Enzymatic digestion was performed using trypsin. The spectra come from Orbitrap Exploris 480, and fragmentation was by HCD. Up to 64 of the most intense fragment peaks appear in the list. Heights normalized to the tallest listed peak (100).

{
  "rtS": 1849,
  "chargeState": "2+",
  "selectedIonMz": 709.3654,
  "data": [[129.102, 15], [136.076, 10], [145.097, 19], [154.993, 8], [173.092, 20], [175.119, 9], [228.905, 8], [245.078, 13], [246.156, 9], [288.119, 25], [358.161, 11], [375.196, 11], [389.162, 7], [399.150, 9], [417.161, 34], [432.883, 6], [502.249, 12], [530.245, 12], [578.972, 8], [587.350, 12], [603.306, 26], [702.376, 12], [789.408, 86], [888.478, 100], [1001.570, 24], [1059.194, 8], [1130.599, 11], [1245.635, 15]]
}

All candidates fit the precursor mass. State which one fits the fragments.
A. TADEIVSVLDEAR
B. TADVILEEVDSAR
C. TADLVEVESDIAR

Select A (TADEIVSVLDEAR).

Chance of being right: 0.90
What each peak is: 888.478 y_8, 789.408 y_7, 417.161 b_4, 603.306 y_5, 288.119 b_3, 1001.570 y_9, 173.092 b_2, 145.097 a_2, 1245.635 y_11, 245.078 int. DE, 530.245 b_5, 702.376 y_6, 502.249 a_5, 358.161 int. DEI, 375.196 y_3, 1130.599 y_10, 399.150 b_4-H2O, 246.156 y_2, 175.119 y_1